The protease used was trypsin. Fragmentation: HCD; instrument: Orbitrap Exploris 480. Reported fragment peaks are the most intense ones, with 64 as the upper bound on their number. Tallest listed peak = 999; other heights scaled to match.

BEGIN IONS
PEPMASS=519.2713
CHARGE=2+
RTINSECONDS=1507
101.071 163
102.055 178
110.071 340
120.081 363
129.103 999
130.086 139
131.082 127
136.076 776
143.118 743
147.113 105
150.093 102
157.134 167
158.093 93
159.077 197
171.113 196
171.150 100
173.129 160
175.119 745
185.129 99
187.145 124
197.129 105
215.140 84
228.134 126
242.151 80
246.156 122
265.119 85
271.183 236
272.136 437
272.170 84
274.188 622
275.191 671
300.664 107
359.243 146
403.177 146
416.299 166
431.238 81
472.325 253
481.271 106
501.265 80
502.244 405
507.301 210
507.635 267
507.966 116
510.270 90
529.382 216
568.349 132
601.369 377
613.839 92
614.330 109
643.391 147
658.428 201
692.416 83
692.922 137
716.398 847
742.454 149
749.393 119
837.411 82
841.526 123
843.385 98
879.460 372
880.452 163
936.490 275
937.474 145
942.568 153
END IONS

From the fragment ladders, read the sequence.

The neutral mass is 1036.528 Da for the 2+ precursor at m/z 519.2713.

Start at 19.018 (water plus a proton) and follow the y series from the C-terminus:
y1 175.119: +156.101 = R
y2 246.156: +71.037 = A
y3 359.243: +113.087 = L/I
y4 472.325: +113.082 = L/I
y5 601.369: +129.044 = E
y6 716.398: +115.029 = D
y7 879.460: +163.062 = Y
y8 936.490: +57.030 = G
Final y -> MH+: 101.05 = T

It matches TGYDELLAR, which is 1036.519 Da by calculation. Telling L from I takes more than these masses.

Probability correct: 99%
Fragment matches: 102.055 = E immonium | 131.082 = a2 | 136.076 = Y immonium | 158.093 = y1-NH3 | 159.077 = b2 | 175.119 = y1 | 246.156 = y2 | 359.243 = y3 | 472.325 = y4 | 510.270 = parent-H2O^2 | 601.369 = y5 | 716.398 = y6 | 879.460 = y7 | 936.490 = y8